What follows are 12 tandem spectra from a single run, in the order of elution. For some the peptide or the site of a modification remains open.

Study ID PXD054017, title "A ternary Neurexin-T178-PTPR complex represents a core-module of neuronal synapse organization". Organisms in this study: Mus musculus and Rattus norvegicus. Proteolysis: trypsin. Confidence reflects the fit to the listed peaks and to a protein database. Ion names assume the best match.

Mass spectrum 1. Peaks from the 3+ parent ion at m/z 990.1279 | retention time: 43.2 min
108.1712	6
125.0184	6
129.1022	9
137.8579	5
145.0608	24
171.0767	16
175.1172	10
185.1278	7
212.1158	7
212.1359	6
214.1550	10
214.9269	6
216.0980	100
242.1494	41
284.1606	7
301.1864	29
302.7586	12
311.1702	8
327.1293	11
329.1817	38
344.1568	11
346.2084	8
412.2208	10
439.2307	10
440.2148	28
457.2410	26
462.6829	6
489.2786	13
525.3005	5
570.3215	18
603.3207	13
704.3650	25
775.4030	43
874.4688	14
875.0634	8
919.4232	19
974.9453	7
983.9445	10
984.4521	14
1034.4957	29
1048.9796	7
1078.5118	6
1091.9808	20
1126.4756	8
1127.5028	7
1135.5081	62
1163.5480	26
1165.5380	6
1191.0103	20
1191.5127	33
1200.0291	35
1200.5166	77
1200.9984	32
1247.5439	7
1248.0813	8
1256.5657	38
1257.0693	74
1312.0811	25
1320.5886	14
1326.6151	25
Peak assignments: 175.1172 (y1) | 489.2786 (y5) | 603.3207 (y6) | 704.3650 (y7) | 775.4030 (y8) | 874.4688 (y9) | 1034.4957 (y10) | 1163.5480 (y11) | 1326.6151 (y12) | 919.4232 (y17++) | 983.9445 (y18++) | 1091.9808 (y20++) | 1135.5081 (y21++) | 1200.0291 (y22++) | 1256.5657 (y23++) | 1320.5886 (y24++) | 145.0608 (b2) | 216.0980 (b3) | 329.1817 (b4) | 457.2410 (b5) | 570.3215 (b6) | 974.9453 (y18-H2O++) | 1126.4756 (y21-H2O++) | 1191.0103 (y22-H2O++) | 1191.5127 (y22-NH3++) | 1247.5439 (y23-H2O++) | 1312.0811 (y24-NH3++) | 311.1702 (b4-H2O) | 439.2307 (b5-H2O) | 440.2148 (b5-NH3) | 301.1864 (a4) | 984.4521 (precursor-NH3+++) | 185.1278 (int. AL) | 214.1550 (int. LQ-CO) | 242.1494 (int. LQ) | 327.1293 (int. TD[-18.0106]Q) | 1257.0693 (y23++ M+1)
Candidate: SGALQIESSEETD[-18.0106]QGKYEC[+57.0215]VATNSAGVR (50%) or SGALQIESSEET[-18.0106]DQGKYEC[+57.0215]VATNSAGVR (30%)
Same sequence; the site is what is uncertain.
Neutral mass: 2967.362 Da

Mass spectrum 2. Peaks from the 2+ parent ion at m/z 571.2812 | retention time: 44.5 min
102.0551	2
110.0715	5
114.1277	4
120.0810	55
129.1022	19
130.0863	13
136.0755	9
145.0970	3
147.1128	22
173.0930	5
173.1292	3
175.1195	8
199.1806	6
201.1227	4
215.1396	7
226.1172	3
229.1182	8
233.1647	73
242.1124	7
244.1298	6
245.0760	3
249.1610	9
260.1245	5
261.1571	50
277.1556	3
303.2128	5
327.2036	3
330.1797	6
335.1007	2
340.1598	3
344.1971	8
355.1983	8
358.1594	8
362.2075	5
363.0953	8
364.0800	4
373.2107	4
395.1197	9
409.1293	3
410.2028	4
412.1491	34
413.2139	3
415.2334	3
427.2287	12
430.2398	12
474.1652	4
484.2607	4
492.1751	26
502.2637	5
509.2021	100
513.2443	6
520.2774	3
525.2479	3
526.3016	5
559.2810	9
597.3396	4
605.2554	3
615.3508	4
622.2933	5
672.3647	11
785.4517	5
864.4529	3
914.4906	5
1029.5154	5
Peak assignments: 147.1128 (y1) | 412.1491 (y3) | 509.2021 (y4) | 261.1571 (b2) | 362.2075 (b3) | 520.2774 (b5) | 129.1022 (y1-H2O) | 130.0863 (y1-NH3) | 244.1298 (y2-NH3) | 395.1197 (y3-NH3) | 492.1751 (y4-NH3) | 605.2554 (y5-NH3) | 344.1971 (b3-H2O) | 415.2334 (b4-H2O) | 502.2637 (b5-H2O) | 615.3508 (b6-H2O) | 233.1647 (a2) | 145.0970 (int. TA-CO) | 173.0930 (int. TA) | 173.1292 (int. SL-CO) | 201.1227 (int. SL) | 215.1396 (int. IT) | 242.1124 (int. TAS-H2O) | 260.1245 (int. TAS) | 363.0953 (int. PC[+47.9847]N) | 373.2107 (int. ITAS) | 120.0810 (imm. F)
Candidate: FITASLPC[+47.9847]NK (80%)
Neutral mass: 1140.548 Da

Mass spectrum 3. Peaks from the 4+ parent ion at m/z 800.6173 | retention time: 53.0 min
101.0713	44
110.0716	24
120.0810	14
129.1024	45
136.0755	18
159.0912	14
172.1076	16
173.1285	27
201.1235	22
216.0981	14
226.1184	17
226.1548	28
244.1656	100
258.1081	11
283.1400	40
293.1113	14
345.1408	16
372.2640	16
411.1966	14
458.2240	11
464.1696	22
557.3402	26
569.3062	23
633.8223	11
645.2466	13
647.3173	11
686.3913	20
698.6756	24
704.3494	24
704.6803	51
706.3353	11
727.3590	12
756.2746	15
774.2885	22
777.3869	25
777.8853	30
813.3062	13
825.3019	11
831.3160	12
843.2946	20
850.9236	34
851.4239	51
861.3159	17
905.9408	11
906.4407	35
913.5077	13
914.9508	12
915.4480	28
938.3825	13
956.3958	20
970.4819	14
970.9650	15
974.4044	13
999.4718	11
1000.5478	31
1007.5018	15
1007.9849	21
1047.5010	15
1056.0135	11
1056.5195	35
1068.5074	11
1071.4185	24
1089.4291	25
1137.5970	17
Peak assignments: 244.1656 (y2) | 372.2640 (y3) | 557.3402 (y5) | 686.3913 (y6) | 913.5077 (y8) | 1000.5478 (y9) | 1137.5970 (y10) | 569.3062 (y10++) | 633.8223 (y11++) | 777.3869 (y13++) | 850.9236 (y14++) | 914.9508 (y15++) | 1007.5018 (y17++) | 1056.0135 (y18++) | 704.3494 (y18+++) | 201.1235 (b2) | 645.2466 (b5) | 774.2885 (b6) | 861.3159 (b7) | 974.4044 (b8) | 1089.4291 (b9) | 129.1024 (y1-H2O) | 226.1548 (y2-H2O) | 905.9408 (y15-H2O++) | 906.4407 (y15-NH3++) | 970.4819 (y16-NH3++) | 1047.5010 (y18-NH3++) | 464.1696 (b4-H2O) | 756.2746 (b6-H2O) | 956.3958 (b8-H2O) | 1071.4185 (b9-H2O) | 173.1285 (a2) | 216.0981 (int. SQ) | 283.1400 (int. PGQ) | 293.1113 (int. YE) | 411.1966 (int. PGQQ) | 101.0713 (imm. Q) | 110.0716 (imm. H) | 120.0810 (imm. F) | 136.0755 (imm. Y) | 159.0912 (imm. W) | 704.6803 (y18+++ M+1) | 777.8853 (y13++ M+1) | 851.4239 (y14++ M+1)
Candidate: LSQEYESIDPGQQFTWEHSNLEANKPK with an aluminium ion in place of three protons (+23.958 Da) (unlocalised) (90%)
Neutral mass: 3198.440 Da

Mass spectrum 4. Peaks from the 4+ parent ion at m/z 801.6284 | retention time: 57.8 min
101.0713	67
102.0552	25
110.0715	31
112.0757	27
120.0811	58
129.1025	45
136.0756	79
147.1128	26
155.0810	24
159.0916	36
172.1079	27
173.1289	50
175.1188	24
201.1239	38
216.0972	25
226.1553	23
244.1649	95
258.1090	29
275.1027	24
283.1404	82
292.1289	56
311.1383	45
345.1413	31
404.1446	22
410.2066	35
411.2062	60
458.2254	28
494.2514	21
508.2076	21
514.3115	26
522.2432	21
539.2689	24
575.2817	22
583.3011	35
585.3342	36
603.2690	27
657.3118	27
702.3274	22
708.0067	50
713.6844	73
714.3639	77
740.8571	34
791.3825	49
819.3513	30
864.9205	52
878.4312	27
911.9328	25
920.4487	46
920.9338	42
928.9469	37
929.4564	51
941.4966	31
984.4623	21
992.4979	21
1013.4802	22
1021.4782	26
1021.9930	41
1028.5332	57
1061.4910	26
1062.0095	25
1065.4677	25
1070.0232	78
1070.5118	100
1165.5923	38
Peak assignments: 147.1128 (y1) | 244.1649 (y2) | 585.3342 (y5) | 714.3639 (y6) | 941.4966 (y8) | 1028.5332 (y9) | 1165.5923 (y10) | 583.3011 (y10++) | 740.8571 (y12++) | 494.2514 (y12+++) | 791.3825 (y13++) | 864.9205 (y14++) | 928.9469 (y15++) | 1021.4782 (y17++) | 1070.0232 (y18++) | 713.6844 (y18+++) | 201.1239 (b2) | 458.2254 (b4) | 1065.4677 (b9) | 129.1025 (y1-H2O) | 226.1553 (y2-H2O) | 920.4487 (y15-NH3++) | 984.4623 (y16-NH3++) | 1061.4910 (y18-NH3++) | 603.2690 (b5-H2O) | 819.3513 (b7-H2O) | 173.1289 (a2) | 155.0810 (int. PG) | 216.0972 (int. SQ) | 258.1090 (int. QE) | 283.1404 (int. PGQ) | 345.1413 (int. SQE) | 101.0713 (imm. Q) | 102.0552 (imm. E) | 110.0715 (imm. H) | 120.0811 (imm. F) | 136.0756 (imm. Y) | 159.0916 (imm. W) | 929.4564 (y15++ M+1)
Candidate: LSQEYESIDPGQQFTWEHSNLEANK[+27.9949]PK (85%)
Theoretical neutral mass: 3202.4843 Da | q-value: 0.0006 | Neutral mass: 3202.484 Da

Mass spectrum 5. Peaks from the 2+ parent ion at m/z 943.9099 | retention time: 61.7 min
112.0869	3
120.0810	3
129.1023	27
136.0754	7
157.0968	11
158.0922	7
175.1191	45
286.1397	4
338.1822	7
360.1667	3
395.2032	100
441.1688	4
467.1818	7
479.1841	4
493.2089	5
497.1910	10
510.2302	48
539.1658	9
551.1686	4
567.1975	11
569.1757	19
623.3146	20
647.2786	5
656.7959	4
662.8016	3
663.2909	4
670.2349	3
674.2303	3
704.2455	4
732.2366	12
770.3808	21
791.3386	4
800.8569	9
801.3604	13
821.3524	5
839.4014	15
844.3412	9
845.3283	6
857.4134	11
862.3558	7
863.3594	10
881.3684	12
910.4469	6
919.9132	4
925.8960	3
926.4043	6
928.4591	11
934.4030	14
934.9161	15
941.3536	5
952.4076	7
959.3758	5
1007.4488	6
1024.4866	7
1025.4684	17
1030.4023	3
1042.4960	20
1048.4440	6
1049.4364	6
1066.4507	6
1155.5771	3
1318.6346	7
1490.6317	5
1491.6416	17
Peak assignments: 175.1191 (y1) | 338.1822 (y2) | 395.2032 (y3) | 510.2302 (y4) | 623.3146 (y5) | 770.3808 (y6) | 857.4134 (y7) | 928.4591 (y8) | 1042.4960 (y9) | 1155.5771 (y10) | 1318.6346 (y11) | 157.0968 (b2) | 286.1397 (b3) | 569.1757 (b6) | 732.2366 (b7) | 845.3283 (b8) | 959.3758 (b9) | 1030.4023 (b10) | 158.0922 (y1-NH3) | 493.2089 (y4-NH3) | 839.4014 (y7-H2O) | 910.4469 (y8-H2O) | 1024.4866 (y9-H2O) | 1025.4684 (y9-NH3) | 551.1686 (b6-H2O) | 941.3536 (b9-H2O) | 129.1023 (a2) | 704.2455 (a7) | 934.9161 (precursor-H2O++) | 112.0869 (imm. R-NH3) | 120.0810 (imm. F) | 136.0754 (imm. Y)
Candidate: GVEGSDYINASFIDGYR plus an aluminium ion in place of three protons (+23.958 Da), site not determined (45%) or GVEGSDYINASFLDGYR, carrying an aluminium ion in place of three protons (+23.958 Da) at an undetermined site (45%)
These differ only by I and L, which have the same mass.
Neutral mass: 1885.805 Da

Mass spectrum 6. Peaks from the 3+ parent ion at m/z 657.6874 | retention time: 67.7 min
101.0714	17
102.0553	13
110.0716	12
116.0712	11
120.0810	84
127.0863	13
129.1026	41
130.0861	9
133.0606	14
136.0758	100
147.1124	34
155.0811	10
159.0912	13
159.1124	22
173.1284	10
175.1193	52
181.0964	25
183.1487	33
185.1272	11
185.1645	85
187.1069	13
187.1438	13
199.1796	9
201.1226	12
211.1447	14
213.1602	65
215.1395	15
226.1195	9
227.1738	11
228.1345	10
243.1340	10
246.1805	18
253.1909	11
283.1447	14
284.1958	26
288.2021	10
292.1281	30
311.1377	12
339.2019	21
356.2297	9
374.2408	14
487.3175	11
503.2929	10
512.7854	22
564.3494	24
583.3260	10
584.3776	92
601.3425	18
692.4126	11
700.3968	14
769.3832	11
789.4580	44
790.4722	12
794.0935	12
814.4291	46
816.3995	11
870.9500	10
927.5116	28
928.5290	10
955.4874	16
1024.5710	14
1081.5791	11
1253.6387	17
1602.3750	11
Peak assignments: 147.1124 (y1) | 246.1805 (y2) | 374.2408 (y3) | 487.3175 (y4) | 584.3776 (y5) | 814.4291 (y7) | 927.5116 (y8) | 1024.5710 (y9) | 512.7854 (y9++) | 1081.5791 (y10) | 1253.6387 (y12) | 213.1602 (b2) | 284.1958 (b3) | 129.1026 (y1-H2O) | 130.0861 (y1-NH3) | 356.2297 (y3-H2O) | 870.9500 (y17-H2O++) | 601.3425 (b6-H2O) | 700.3968 (b7-H2O) | 185.1645 (a2) | 127.0863 (int. GP-CO) | 155.0811 (int. GP) | 159.1124 (int. SV-CO) | 183.1487 (int. PL-CO) | 185.1272 (int. LA) | 187.1069 (int. SV) | 211.1447 (int. PL) | 228.1345 (int. QV) | 339.2019 (int. PIQ) | 101.0714 (imm. Q) | 120.0810 (imm. F)
Candidate: VLAFTSVGDGPLS[+27.9949]DPIQVK (90%)
Theoretical neutral mass: 1970.0361 Da | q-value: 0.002 | Neutral mass: 1970.040 Da

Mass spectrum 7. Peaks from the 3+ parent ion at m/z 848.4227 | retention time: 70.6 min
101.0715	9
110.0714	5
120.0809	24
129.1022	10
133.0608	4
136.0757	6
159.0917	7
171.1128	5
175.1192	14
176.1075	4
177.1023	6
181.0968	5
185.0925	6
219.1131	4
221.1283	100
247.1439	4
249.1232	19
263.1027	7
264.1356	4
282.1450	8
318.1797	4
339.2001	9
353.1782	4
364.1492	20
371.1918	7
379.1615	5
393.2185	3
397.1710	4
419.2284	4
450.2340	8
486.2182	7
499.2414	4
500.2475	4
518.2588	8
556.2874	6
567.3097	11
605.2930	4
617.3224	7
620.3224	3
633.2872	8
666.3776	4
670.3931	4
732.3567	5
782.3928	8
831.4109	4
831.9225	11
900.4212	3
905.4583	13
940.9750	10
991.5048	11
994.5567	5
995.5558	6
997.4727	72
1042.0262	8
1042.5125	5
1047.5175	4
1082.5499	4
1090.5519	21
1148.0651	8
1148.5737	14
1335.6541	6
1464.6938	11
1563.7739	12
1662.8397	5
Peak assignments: 175.1192 (y1) | 393.2185 (y3) | 556.2874 (y4) | 900.4212 (y7) | 997.4727 (y8) | 499.2414 (y8++) | 1335.6541 (y11) | 1464.6938 (y12) | 1563.7739 (y13) | 782.3928 (y13++) | 1662.8397 (y14) | 831.9225 (y14++) | 905.4583 (y15++) | 940.9750 (y16++) | 991.5048 (y17++) | 1042.0262 (y18++) | 1090.5519 (y19++) | 1148.0651 (y20++) | 249.1232 (b2) | 364.1492 (b3) | 221.1283 (a2) | 219.1131 (int. AF) | 247.1439 (int. FV) | 263.1027 (int. FD) | 318.1797 (int. AFV) | 339.2001 (int. D[-18.0106]LK) | 371.1918 (int. PTTA) | 419.2284 (int. TAFV) | 518.2588 (int. PTTAF) | 120.0809 (imm. F) | 136.0757 (imm. Y) | 1148.5737 (y20++ M+1)
Candidate: TFDPTTAFVVED[-18.0106]LKPNTEYAFR (80%) or TFDPTTAFVVE[-18.0106]DLKPNTEYAFR (5%)
Same sequence; the site is what is uncertain.
Neutral mass: 2542.246 Da

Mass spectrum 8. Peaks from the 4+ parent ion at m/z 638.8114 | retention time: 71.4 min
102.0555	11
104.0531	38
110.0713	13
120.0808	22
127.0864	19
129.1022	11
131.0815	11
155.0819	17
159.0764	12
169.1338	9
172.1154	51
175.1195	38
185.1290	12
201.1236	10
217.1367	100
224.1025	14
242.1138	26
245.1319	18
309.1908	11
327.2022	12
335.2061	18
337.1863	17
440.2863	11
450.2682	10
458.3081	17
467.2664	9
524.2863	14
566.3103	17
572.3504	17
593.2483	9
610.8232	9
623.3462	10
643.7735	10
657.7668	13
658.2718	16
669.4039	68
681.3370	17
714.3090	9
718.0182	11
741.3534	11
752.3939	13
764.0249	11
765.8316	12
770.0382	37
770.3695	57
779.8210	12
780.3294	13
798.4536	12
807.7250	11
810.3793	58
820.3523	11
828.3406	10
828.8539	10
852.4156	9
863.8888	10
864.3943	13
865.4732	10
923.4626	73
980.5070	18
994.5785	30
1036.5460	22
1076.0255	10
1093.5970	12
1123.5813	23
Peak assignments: 175.1195 (y1) | 458.3081 (y4) | 572.3504 (y5) | 669.4039 (y6) | 335.2061 (y6++) | 798.4536 (y7) | 994.5785 (y9) | 852.4156 (y14++) | 245.1319 (b2) | 217.1367 (a2) | 102.0555 (imm. E) | 104.0531 (imm. M)
Candidate: MLSATTMIVQWEEPVEPNGLIR plus a calcium ion in place of two protons (+37.947 Da), site not determined (40%)
Neutral mass: 2551.216 Da

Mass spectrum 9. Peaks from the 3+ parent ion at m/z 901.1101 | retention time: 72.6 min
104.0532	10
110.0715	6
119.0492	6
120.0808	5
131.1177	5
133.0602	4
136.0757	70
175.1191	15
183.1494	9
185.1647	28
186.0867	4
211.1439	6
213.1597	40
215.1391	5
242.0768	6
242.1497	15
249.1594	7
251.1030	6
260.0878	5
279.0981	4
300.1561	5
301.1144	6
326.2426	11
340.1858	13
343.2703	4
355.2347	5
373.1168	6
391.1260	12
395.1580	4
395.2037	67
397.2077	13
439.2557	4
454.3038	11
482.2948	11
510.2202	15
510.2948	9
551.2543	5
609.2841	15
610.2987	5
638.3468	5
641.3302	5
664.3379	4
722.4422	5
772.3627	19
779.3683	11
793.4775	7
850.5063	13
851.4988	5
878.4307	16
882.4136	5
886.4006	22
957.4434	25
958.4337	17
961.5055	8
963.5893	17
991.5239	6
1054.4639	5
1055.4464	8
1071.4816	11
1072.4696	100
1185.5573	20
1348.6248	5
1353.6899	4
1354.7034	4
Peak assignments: 175.1191 (y1) | 395.2037 (y3) | 772.3627 (y6) | 886.4006 (y7) | 957.4434 (y8) | 1072.4696 (y9) | 1185.5573 (y10) | 1348.6248 (y11) | 213.1597 (b2) | 326.2426 (b3) | 454.3038 (b4) | 793.4775 (b7) | 850.5063 (b8) | 963.5893 (b9) | 1353.6899 (b13) | 1054.4639 (y9-H2O) | 1055.4464 (y9-NH3) | 185.1647 (a2) | 183.1494 (int. PL-CO) | 186.0867 (int. AN) | 211.1439 (int. PL) | 242.0768 (int. GSD-H2O) | 242.1497 (int. LQ) | 251.1030 (int. DY-CO) | 260.0878 (int. GSD) | 279.0981 (int. DY) | 300.1561 (int. LEG) | 301.1144 (int. N[+0.9840]AN) | 340.1858 (int. PLE) | 355.2347 (int. ILQ) | 391.1260 (int. MGSD) | 397.2077 (int. PLEG) | 510.2948 (int. PLEGI) | 641.3302 (int. PLEGIM) | 104.0532 (imm. M) | 136.0757 (imm. Y) | 1354.7034 (b13 M+1)
Candidate: VILQPLEGIMGSDYIN[+0.9840]ANYVDGYR (95%)
Theoretical neutral mass: 2700.3105 Da | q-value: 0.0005 | Neutral mass: 2700.308 Da

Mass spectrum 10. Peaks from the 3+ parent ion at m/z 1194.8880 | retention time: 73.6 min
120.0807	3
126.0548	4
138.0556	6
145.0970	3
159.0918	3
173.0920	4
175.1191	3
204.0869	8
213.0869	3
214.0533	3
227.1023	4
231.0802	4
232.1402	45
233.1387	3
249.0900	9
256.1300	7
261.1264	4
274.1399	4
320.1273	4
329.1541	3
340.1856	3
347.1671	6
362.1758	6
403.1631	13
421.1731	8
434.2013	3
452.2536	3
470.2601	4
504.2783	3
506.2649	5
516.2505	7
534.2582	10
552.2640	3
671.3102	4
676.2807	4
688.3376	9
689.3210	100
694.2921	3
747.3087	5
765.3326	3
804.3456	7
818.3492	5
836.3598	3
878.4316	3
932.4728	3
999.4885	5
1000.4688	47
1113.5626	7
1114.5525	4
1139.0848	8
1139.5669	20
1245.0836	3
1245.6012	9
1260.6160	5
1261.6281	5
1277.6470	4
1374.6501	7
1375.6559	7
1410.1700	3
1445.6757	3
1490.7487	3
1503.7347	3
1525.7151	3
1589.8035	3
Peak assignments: 175.1191 (y1) | 232.1402 (y2) | 347.1671 (y3) | 434.2013 (y4) | 689.3210 (y7) | 804.3456 (y8) | 1000.4688 (y10) | 1113.5626 (y11) | 1260.6160 (y12) | 1375.6559 (y13) | 688.3376 (y13++) | 1503.7347 (y14) | 1139.0848 (y20++) | 1245.0836 (y22++) | 173.0920 (b2) | 274.1399 (b3) | 421.1731 (b4) | 534.2582 (b5) | 694.2921 (b6) | 765.3326 (b7) | 836.3598 (b8) | 329.1541 (y3-H2O) | 671.3102 (y7-H2O) | 256.1300 (b3-H2O) | 403.1631 (b4-H2O) | 470.2601 (b5-CH4SO) | 516.2505 (b5-H2O) | 676.2807 (b6-H2O) | 747.3087 (b7-H2O) | 818.3492 (b8-H2O) | 145.0970 (a2) | 506.2649 (a5) | 213.0869 (int. PD) | 227.1023 (int. PE) | 231.0802 (int. TM[+15.9949]-H2O) | 249.0900 (int. TM[+15.9949]) | 261.1264 (int. M[+15.9949]L) | 320.1273 (int. ATM[+15.9949]) | 340.1856 (int. PEI) | 362.1758 (int. TM[+15.9949]L) | 504.2783 (int. KDFL) | 552.2640 (int. PDPEI) | 120.0807 (imm. F) | 159.0918 (imm. W) | 1261.6281 (y12 M+1)
Candidate: TATM[+15.9949]LC[+57.0215]AASGNPDPEITWFKDFLPVDPSASN[+0.9840]GR (99%)
Theoretical neutral mass: 3581.6443 Da | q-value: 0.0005 | Neutral mass: 3581.642 Da

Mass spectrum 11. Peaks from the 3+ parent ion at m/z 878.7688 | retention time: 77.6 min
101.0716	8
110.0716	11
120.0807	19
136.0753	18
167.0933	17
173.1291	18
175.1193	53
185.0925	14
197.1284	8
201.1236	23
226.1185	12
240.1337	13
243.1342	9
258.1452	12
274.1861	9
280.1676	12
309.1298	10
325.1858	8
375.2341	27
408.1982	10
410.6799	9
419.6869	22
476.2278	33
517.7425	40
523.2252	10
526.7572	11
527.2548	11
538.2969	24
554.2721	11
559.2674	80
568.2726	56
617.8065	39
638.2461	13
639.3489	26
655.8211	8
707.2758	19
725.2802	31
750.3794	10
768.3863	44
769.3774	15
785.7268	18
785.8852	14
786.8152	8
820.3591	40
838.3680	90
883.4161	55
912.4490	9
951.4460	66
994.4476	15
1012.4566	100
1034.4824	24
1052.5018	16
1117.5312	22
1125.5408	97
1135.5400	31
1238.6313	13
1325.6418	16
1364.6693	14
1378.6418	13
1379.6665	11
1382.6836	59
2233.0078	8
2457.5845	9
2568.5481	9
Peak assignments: 175.1193 (y1) | 274.1861 (y2) | 375.2341 (y3) | 538.2969 (y4) | 639.3489 (y5) | 768.3863 (y6) | 883.4161 (y7) | 1012.4566 (y8) | 1125.5408 (y9) | 1238.6313 (y10) | 1325.6418 (y11) | 1382.6836 (y12) | 309.1298 (b2) | 408.1982 (b3) | 523.2252 (b4) | 638.2461 (b5) | 725.2802 (b6) | 838.3680 (b7) | 419.6869 (b7++) | 951.4460 (b8) | 476.2278 (b8++) | 1052.5018 (b9) | 526.7572 (b9++) | 750.3794 (y6-H2O) | 994.4476 (y8-H2O) | 554.2721 (y9-H2O++) | 1364.6693 (y12-H2O) | 707.2758 (b6-H2O) | 820.3591 (b7-H2O) | 410.6799 (b7-H2O++) | 1034.4824 (b9-H2O) | 517.7425 (b9-H2O++) | 1135.5400 (b10-H2O) | 568.2726 (b10-H2O++) | 617.8065 (b11-H2O++) | 1378.6418 (b13-H2O) | 167.0933 (a1) | 173.1291 (int. SL-CO) | 201.1236 (int. SL) | 240.1337 (int. TVG-H2O) | 243.1342 (int. LE) | 258.1452 (int. TVG) | 110.0716 (imm. H) | 136.0753 (imm. Y) | 527.2548 (b9++ M+1)
Candidate: H[+57.0215]NVDDSLLTTVGSLLEDETYTVR (60%) or [+57.0215]-HNVDDSLLTTVGSLLEDETYTVR (15%)
Same sequence; the site is what is uncertain.
Neutral mass: 2633.285 Da

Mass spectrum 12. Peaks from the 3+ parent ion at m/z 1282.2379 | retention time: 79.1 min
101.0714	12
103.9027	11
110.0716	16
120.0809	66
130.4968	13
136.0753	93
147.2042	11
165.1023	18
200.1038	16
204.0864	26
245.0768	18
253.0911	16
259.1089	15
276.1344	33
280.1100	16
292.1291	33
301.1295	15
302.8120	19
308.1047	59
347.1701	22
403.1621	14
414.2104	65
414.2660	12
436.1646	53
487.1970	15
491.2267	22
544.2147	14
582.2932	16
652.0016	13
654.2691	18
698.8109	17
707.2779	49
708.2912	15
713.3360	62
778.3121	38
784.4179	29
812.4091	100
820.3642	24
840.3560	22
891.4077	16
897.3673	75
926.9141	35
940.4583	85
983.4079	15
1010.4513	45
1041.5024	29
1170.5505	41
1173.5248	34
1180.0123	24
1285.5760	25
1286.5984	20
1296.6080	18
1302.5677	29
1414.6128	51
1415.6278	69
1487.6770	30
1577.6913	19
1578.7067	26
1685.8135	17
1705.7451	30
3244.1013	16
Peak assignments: 491.2267 (y4) | 840.3560 (y7) | 897.3673 (y8) | 1010.4513 (y9) | 1173.5248 (y10) | 1302.5677 (y11) | 1415.6278 (y12) | 1685.8135 (y15) | 414.2104 (b3) | 582.2932 (b5) | 713.3360 (b6) | 812.4091 (b7) | 940.4583 (b8) | 1041.5024 (b9) | 1170.5505 (b10) | 1285.5760 (b11) | 1414.6128 (b12) | 1577.6913 (b13) | 1705.7451 (b14) | 926.9141 (b15++) | 1180.0123 (b19++) | 698.8109 (b12-H2O++) | 200.1038 (int. QA) | 245.0768 (int. ED) | 253.0911 (int. DH) | 276.1344 (int. QF) | 280.1100 (int. FC[+57.0215]-CO) | 292.1291 (int. YQ) | 301.1295 (int. HY) | 308.1047 (int. FC[+57.0215]) | 347.1701 (int. FQA) | 436.1646 (int. QFC[+57.0215]) | 101.0714 (imm. Q) | 110.0716 (imm. H) | 120.0809 (imm. F) | 136.0753 (imm. Y) | 1578.7067 (b13 M+1)
Candidate: [+27.9949]-TQRPAMVQTEDEYQFC[+57.0215]FQAALEYLGSFDHYAT (85%)
Theoretical neutral mass: 3843.6821 Da | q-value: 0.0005 | Neutral mass: 3843.692 Da